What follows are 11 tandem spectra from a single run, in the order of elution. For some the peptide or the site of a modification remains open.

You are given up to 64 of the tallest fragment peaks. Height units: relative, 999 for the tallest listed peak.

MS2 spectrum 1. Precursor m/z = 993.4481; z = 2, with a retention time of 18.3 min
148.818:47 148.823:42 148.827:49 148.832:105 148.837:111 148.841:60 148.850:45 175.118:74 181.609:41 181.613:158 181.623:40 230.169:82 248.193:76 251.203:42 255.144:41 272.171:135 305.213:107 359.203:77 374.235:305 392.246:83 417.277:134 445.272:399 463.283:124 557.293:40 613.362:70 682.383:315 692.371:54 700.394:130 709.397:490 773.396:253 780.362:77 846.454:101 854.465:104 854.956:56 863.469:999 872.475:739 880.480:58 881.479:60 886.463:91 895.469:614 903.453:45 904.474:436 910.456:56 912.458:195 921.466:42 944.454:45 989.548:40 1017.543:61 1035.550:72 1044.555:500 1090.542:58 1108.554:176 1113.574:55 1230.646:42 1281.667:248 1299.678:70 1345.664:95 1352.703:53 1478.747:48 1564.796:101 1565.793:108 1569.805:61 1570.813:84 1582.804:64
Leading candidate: [TMTpro]-S[Phospho]APAS[Phospho]PTHPGLM[Oxidation]SPR [good]; alternatively [TMTpro]-S[Phospho]APASPT[Phospho]HPGLM[Oxidation]SPR [speculative]
Formula: C72[13C]7H131N21[15N]2O30P2S | Calculated monoisotopic mass: 1984.8804 Da | Precursor mass error: +0.6 ppm | Matched intensity: 29% | Taxon: Homo sapiens
What each peak is for the first candidate:
mz,ion
175.118,y1
255.144,y2-17
272.171,y2
305.213,tag ion
359.203,y3
445.272,b2-98
613.362,b4-98
709.397,y7-64
773.396,y7
780.362,b5-98
846.454,y8-64
910.456,y8
944.454,p-98(2+)
1044.555,y10-64
1090.542,y10-18
1108.554,y10
1345.664,y13-98

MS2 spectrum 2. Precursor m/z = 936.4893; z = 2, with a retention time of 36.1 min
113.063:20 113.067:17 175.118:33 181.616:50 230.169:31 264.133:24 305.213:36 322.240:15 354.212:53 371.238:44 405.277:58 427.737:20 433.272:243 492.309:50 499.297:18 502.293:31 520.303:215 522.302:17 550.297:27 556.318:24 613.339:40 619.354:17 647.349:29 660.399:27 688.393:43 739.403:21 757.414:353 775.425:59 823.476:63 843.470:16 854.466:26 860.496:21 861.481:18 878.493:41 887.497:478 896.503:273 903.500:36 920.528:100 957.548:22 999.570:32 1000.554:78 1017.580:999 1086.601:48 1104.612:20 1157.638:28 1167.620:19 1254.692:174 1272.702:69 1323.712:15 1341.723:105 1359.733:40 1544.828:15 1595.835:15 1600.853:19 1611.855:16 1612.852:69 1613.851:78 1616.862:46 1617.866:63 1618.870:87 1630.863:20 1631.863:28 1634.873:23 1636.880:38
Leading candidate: [TMTpro]-QSPAS[Phospho]PPPLGGGAPVR [firm]
Formula: C73[13C]7H132N21[15N]2O26P | Calculated monoisotopic mass: 1870.9627 Da | Precursor mass error: +0.7 ppm | Matched intensity: 70% | Taxon: Homo sapiens
What each peak is:
mz,ion
175.118,y1
305.213,tag ion
354.212,y3-17
371.238,y3
405.277,a1
433.272,b1
492.309,a2
499.297,y5
502.293,b2-18
520.303,b2
556.318,y6
613.339,y7
660.399,a4
688.393,b4
757.414,b5-98
823.476,y9
854.466,b6-98
887.497,p-98(2+)
903.500,y10-17
920.528,y10
1000.554,y11-17
1017.580,y11
1086.601,y12-98
1157.638,y13-98
1254.692,y14-98
1341.723,y15-98

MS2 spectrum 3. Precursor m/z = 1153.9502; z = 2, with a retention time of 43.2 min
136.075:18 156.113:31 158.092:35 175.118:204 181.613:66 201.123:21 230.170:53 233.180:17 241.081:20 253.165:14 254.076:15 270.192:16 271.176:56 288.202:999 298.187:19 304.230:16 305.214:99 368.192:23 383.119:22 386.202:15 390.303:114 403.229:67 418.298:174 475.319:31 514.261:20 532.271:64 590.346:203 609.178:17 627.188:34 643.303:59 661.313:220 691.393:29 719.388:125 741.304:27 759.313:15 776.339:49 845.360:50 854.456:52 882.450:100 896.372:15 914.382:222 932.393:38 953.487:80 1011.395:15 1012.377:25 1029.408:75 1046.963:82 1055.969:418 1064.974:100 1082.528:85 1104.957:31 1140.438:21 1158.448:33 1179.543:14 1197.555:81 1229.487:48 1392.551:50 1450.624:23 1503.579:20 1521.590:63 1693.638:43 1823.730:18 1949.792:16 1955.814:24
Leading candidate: [TMTpro]-IGDEYAEDS[Phospho]S[Phospho]DEEDIR [firm]
Formula: C82[13C]7H138N20[15N]2O45P2 | Calculated monoisotopic mass: 2305.8837 Da | Precursor mass error: +0.9 ppm | Matched intensity: 64% | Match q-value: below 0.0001 | Taxon: Homo sapiens
What each peak is:
mz,ion
136.075,imm(Y)
158.092,y1-17
175.118,y1
270.192,y2-18
271.176,y2-17
288.202,y2
305.214,tag ion
386.202,y3-17
390.303,a1
403.229,y3
418.298,b1
475.319,b2
514.261,y4-18
532.271,y4
590.346,b3
643.303,y5-18
661.313,y5
691.393,a4
719.388,b4
759.313,y6-17
776.339,y6
845.360,y7-98
854.456,a5
882.450,b5
953.487,b6
1082.528,b7
1104.957,p-98(2+)
1179.543,b8-18
1197.555,b8

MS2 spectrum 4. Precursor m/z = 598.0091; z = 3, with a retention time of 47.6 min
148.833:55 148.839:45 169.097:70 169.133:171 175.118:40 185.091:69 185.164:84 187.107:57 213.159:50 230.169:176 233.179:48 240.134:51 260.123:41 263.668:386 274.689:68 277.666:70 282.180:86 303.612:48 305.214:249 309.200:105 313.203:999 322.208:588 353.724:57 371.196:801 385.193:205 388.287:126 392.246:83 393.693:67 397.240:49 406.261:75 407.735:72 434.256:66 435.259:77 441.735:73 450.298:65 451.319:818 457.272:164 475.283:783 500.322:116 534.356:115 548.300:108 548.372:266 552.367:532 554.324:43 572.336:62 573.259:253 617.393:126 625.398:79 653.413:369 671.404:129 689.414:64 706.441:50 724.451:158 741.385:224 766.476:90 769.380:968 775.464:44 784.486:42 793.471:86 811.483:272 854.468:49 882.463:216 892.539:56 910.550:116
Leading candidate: [TMTpro]-ST[Phospho]PVIVSATTK[TMTpro] [firm]
Formula: C64[13C]14H137N14[15N]4O26P | Calculated monoisotopic mass: 1791.0040 Da | Precursor mass error: +0.8 ppm | Matched intensity: 51% | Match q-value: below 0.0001 | Taxon: Homo sapiens
What each peak is:
mz,ion
169.097,int. VS-18
185.164,int. VI-28
187.107,int. VS
213.159,int. VI
260.123,int. SAT
305.214,tag ion
353.724,y4-18(2+)
392.246,b1
397.240,y5-18(2+)
451.319,y1
475.283,b2-98
534.356,y2-18
552.367,y2
572.336,b3-98
573.259,b2
653.413,y3
671.404,b4-98
706.441,y4-18
724.451,y4
741.385,a4
769.380,b4
784.486,b5-98
793.471,y5-18
811.483,y5
854.468,a5
882.463,b5
892.539,y6-18
910.550,y6

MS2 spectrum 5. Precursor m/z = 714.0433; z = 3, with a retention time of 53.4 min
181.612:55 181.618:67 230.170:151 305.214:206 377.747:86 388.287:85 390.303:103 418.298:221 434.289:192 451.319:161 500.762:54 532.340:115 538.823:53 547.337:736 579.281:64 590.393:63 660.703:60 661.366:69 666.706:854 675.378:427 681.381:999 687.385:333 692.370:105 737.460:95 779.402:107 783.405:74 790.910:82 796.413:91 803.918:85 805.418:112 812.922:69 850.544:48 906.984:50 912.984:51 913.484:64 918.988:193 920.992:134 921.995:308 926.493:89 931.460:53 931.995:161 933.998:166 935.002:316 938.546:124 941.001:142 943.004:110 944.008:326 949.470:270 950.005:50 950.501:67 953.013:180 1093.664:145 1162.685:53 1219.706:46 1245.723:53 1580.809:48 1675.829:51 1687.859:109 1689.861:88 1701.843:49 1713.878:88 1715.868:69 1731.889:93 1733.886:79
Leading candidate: [TMTpro]-LNC[Carbamidomethyl]STS[Phospho]PEIFRK[TMTpro] [good]
Formula: C78[13C]14H153N20[15N]4O29PS | Calculated monoisotopic mass: 2139.1045 Da | Precursor mass error: +1.7 ppm | Matched intensity: 40% | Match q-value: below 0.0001 | Taxon: Homo sapiens
What each peak is:
mz,ion
305.214,tag ion
377.747,y3(2+)
390.303,a1
418.298,b1
434.289,y4(2+)
451.319,y1
532.340,b2
538.823,y6-17(2+)
547.337,y6(2+)
590.393,y2-17
681.381,p-98(3+)
692.370,b3
737.460,y3-17
779.402,b4
796.413,b11-98(2+)
812.922,y11-98(2+)
850.544,y4-17
949.470,b6-98
1093.664,y6
1162.685,y7-98

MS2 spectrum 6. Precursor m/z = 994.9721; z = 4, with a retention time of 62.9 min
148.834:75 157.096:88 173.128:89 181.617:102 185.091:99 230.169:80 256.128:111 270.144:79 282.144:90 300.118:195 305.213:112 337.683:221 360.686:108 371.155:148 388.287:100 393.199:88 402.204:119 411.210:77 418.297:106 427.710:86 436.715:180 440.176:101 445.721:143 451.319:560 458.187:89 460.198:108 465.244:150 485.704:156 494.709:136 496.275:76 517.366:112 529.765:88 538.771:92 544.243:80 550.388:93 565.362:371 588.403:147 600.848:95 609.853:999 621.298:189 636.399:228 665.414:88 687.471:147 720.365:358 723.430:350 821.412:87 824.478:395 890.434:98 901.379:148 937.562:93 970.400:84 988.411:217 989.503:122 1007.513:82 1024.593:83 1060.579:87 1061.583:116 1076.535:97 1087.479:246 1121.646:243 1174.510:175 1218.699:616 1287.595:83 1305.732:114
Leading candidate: [TMTpro]-C[Carbamidomethyl]SS[Phospho]VTSVSLSSPSDASAASSSTC[Carbamidomethyl]ASPPSLTSANK[TMTpro] [tentative]; alternatively [TMTpro]-C[Carbamidomethyl]S[Phospho]SVTSVSLSSPSDASAASSSTC[Carbamidomethyl]ASPPSLTSANK[TMTpro] [tentative]
Taxon: Homo sapiens
What each peak is for the first candidate:
mz,ion
157.096,int. SP-28
185.091,int. SP
256.128,int. ASP
282.144,int. SPP
300.118,int. PSD
305.213,tag ion
371.155,int. PSDA
451.319,y1
458.187,int. PSDAS
465.244,b1
496.275,int. PPSLT
565.362,y2
600.848,y9-18(2+)
609.853,y9(2+)
621.298,b3-98
636.399,y3
720.365,b4-98
723.430,y4
821.412,b5-98
824.478,y5
901.379,b5-18
937.562,y6
988.411,b6-18
1007.513,b7-98
1024.593,y7
1087.479,b7-18
1121.646,y8
1174.510,b8-18
1218.699,y9
1287.595,b9-18
1305.732,y10

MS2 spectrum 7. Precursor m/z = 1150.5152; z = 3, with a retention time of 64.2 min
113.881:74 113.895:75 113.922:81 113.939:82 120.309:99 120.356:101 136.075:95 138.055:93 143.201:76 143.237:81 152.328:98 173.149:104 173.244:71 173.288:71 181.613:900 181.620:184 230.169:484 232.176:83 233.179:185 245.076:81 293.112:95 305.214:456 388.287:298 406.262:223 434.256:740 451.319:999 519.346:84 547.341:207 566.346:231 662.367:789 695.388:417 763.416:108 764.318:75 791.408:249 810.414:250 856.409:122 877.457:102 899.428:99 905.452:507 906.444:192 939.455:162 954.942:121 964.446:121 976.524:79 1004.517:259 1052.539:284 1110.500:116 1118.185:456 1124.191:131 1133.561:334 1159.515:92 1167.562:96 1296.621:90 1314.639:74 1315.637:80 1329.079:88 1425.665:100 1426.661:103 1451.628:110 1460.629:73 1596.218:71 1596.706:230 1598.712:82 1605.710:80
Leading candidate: [TMTpro]-ELDENVEYEERES[Phospho]EFDIEDEDK[TMTpro] [firm]
Formula: C131[13C]14H220N29[15N]4O61P | Calculated monoisotopic mass: 3448.5216 Da | Precursor mass error: +0.6 ppm | Matched intensity: 59% | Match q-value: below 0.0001 | Taxon: Homo sapiens
What each peak is:
mz,ion
136.075,imm(Y)
245.076,int. DE
293.112,int. EY
305.214,tag ion
406.262,a1
434.256,b1
451.319,y1
519.346,a2
547.341,b2
566.346,y2
662.367,b3
695.388,y3
763.416,a4
791.408,b4
810.414,y4
877.457,a5
899.428,y12-98(2+)
905.452,b5
939.455,y5
954.942,b13-98(2+)
976.524,a6
1004.517,b6
1052.539,y6
1133.561,b7
1167.562,y7
1296.621,b8
1314.639,y8
1315.637,y8 iso1
1329.079,b19-98(2+)
1425.665,b9
1426.661,y9-17

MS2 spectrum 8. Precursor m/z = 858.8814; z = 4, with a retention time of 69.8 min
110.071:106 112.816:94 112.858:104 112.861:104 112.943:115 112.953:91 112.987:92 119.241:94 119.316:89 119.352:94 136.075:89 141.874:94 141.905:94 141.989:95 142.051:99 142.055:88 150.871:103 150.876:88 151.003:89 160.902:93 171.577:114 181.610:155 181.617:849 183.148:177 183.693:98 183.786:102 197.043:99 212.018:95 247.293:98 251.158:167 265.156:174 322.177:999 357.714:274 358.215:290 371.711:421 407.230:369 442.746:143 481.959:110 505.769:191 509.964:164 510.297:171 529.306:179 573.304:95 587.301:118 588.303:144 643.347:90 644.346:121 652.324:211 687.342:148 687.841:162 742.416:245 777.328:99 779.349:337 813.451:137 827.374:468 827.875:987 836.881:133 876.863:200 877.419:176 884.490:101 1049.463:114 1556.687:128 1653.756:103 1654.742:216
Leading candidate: [TMTpro]-SHNVAAGS[Phospho]YEAPLPPGS[Phospho]FHGDFAYGTYR [good]
Formula: C143[13C]7H213N37[15N]2O50P2 | Calculated monoisotopic mass: 3431.4974 Da | Precursor mass error: -0.3 ppm | Matched intensity: 38% | Taxon: Homo sapiens
What each peak is:
mz,ion
110.071,imm(H)
136.075,imm(Y)
265.156,b2(2+)
322.177,b3(2+)
371.711,b4(2+)
407.230,b5(2+)
442.746,b6(2+)
505.769,b8-98(2+)
529.306,b2
587.301,b9-98(2+)
643.347,b3
687.342,b11-98(2+)
687.841,b11-98(2+) iso1
742.416,b4
813.451,b5
827.374,y15-98(2+)
877.419,y7
884.490,b6
1049.463,y9
1556.687,y14-98

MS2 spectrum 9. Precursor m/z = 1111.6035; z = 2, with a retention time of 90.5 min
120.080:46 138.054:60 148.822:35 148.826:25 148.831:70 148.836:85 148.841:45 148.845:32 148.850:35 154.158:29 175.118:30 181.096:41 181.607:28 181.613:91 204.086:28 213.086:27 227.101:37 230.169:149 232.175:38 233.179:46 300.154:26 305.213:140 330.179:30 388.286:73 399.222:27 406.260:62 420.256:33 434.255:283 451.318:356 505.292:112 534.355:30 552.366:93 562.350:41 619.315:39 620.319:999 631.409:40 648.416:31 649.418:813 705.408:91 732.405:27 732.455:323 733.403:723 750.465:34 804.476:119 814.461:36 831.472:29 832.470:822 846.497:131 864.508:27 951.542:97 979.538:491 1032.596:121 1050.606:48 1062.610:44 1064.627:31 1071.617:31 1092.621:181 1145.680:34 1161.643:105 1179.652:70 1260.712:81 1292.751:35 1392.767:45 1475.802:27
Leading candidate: [TMTpro]-EADLVFISVNT[Phospho]PTK[TMTpro] [firm]
Formula: C85[13C]14H163N18[15N]4O32P | Calculated monoisotopic mass: 2221.1892 Da | Precursor mass error: +1.4 ppm | Matched intensity: 83% | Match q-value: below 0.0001 | Taxon: Homo sapiens
What each peak is:
mz,ion
120.080,imm(F)
300.154,int. ADL
305.213,tag ion
399.222,int. ADLV
406.260,a1
434.255,b1
451.318,y1
505.292,b2
534.355,y2-18
552.366,y2
620.319,b3
631.409,y3-18
649.418,y3
705.408,a4
732.455,y4-98
733.403,b4
804.476,a5
814.461,b5-18
832.470,b5
846.497,y5-98
951.542,a6
979.538,b6
1032.596,y7-98
1062.610,p-98(2+)
1064.627,a7
1092.621,b7
1145.680,y8-98
1161.643,b8-18
1179.652,b8
1260.712,b9-18
1292.751,y9-98
1392.767,b10
1475.802,b11-98

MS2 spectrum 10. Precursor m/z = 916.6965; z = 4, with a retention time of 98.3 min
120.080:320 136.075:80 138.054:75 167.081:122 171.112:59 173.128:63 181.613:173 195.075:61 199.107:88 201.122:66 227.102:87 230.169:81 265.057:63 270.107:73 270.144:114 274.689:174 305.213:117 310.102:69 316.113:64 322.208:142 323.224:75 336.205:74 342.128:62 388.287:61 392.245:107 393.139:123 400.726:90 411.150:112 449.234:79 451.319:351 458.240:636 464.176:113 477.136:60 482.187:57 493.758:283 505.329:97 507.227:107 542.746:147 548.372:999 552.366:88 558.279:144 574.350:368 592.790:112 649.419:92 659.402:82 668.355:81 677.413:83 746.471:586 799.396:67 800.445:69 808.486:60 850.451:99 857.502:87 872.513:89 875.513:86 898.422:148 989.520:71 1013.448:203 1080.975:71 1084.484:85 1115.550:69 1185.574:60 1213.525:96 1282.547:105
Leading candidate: [TMTpro]-SLS[Phospho]PEDAESLSVLSVPS[Phospho]PDTANQEPTPK[TMTpro] [speculative]; alternatively [TMTpro]-SLS[Phospho]PEDAES[Phospho]LSVLSVPSPDTANQEPTPK[TMTpro] [speculative]; alternatively [TMTpro]-SLS[Phospho]PEDAESLS[Phospho]VLSVPSPDTANQEPTPK[TMTpro] [speculative]; alternatively [TMTpro]-SLS[Phospho]PEDAESLSVLS[Phospho]VPSPDTANQEPTPK[TMTpro] [speculative]
Taxon: Homo sapiens
What each peak is for the first candidate:
mz,ion
171.112,int. PT-28
173.128,int. SL-28
199.107,int. PT
201.122,int. SL
227.102,int. PE
265.057,int. S[Phospho]P
274.689,y2(2+)
305.213,tag ion
316.113,int. EDA
342.128,int. PED
392.245,b1
451.319,y1
477.136,int. PS[Phospho]PD
505.329,b2
548.372,y2
574.350,b3-98
649.419,y3
746.471,y4
800.445,b5-98
857.502,y5-18
875.513,y5
898.422,b5
1013.448,b6
1084.484,b7
1115.550,b8-98
1213.525,b8
1282.547,b9-18

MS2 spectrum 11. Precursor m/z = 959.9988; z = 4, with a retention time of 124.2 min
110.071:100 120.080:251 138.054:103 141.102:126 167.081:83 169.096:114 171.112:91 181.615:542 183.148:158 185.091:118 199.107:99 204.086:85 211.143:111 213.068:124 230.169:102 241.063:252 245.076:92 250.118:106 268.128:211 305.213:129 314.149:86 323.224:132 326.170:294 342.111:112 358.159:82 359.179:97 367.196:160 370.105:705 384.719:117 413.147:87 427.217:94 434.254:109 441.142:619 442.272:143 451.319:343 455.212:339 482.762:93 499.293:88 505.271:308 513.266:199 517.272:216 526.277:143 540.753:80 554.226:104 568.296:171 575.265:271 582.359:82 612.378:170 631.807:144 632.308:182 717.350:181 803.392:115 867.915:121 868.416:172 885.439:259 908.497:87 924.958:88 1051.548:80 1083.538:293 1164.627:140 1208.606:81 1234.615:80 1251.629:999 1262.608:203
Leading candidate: [TMTpro]-HGLS[Phospho]SVDSLPLDELPSTVQLLPAPTPAPDSTAAR [tentative]; alternatively [TMTpro]-HGLSS[Phospho]VDSLPLDELPSTVQLLPAPTPAPDSTAAR [tentative]
Taxon: Homo sapiens
What each peak is for the first candidate:
mz,ion
110.071,imm(H)
305.213,tag ion
326.170,int. PLD
358.159,int. LDE
359.179,y7(2+)
367.196,int. PAPT
384.719,b5-98(2+)
427.217,int. ELPS
434.254,b6-98(2+)
442.272,b1
455.212,int. PLDE
499.293,b2
505.271,y5
513.266,int. PSTVQ
540.753,b7(2+)
568.296,int. PLDEL
575.265,b8-18(2+)
612.378,b3
631.807,b9-18(2+)
632.308,b9-18(2+) iso1
717.350,y7
803.392,b12(2+)
867.915,b13(2+)
868.416,y9-17
885.439,y9
1083.538,y11
1251.629,y13
1262.608,b9-18

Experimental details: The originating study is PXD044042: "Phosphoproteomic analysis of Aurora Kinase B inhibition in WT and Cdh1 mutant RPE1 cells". The sample comes from Homo sapiens. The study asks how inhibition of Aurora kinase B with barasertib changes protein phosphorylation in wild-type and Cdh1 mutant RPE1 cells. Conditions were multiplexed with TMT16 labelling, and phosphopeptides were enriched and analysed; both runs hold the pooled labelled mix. Sample details: strain: RPE1; material: cells; tmt mix: wild type and Cdh1 mutant, barasertib and untreated. Protein cleavage by trypsin. Mass spectrometer Orbitrap Eclipse, fragmentation HCD.